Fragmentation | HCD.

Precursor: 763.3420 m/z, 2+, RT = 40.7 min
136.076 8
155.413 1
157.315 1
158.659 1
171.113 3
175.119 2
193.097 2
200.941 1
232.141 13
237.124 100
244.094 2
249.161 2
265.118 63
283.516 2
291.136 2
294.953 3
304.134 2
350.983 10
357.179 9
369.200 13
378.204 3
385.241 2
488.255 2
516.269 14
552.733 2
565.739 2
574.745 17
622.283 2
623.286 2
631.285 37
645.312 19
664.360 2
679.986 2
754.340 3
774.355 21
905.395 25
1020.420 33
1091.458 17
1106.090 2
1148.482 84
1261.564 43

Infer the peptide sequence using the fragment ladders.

Since the precursor at m/z 763.3420 has charge 2+, its neutral mass is 1524.669 Da.

Reading from the C-terminal end, the y series starts at water plus a proton (19.018):
y1 175.119: +156.101 = R
y2 232.141: +57.022 = G
y3 369.200: +137.059 = H
y4 516.269: +147.069 = F
y5 645.312: +129.043 = E
y6 774.355: +129.043 = E
y7 905.395: +131.040 = M
y8 1020.420: +115.025 = D
y9 1091.458: +71.038 = A
y10 1148.482: +57.024 = G
y11 1261.564: +113.082 = L/I
From the last y ion to the whole peptide (MH+): 264.11 = perhaps T + Y (order unknown)

b ladder from the N-terminus, baseline proton = 1.007:
b2 265.118: +264.111 = perhaps T + Y (order unknown)
b3 378.204: +113.086 = L/I

Result: <264.111>LGADMEEFHGR, incomplete where a mass is shown. L = Leu or Ile.

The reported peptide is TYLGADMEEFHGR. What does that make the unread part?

Gap 264.111 -> TY (264.111)
Total: 1524.667 Da calculated, 1524.669 Da from the precursor.

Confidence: 0.99
Matched peaks:
- 175.119: y1
- 232.141: y2
- 369.200: y3
- 516.269: y4
- 645.312: y5
- 774.355: y6
- 905.395: y7
- 1020.420: y8
- 1091.458: y9
- 1148.482: y10
- 574.745: y10++
- 1261.564: y11
- 631.285: y11++
- 265.118: b2
- 378.204: b3
- 565.739: y10-H2O++
- 622.283: y11-H2O++
- 488.255: b5-H2O
- 237.124: a2
- 754.340: p-H2O++
- 171.113: int(LG)
- 244.094: int(GAD)
- 357.179: int(LGAD)
- 136.076: Y immonium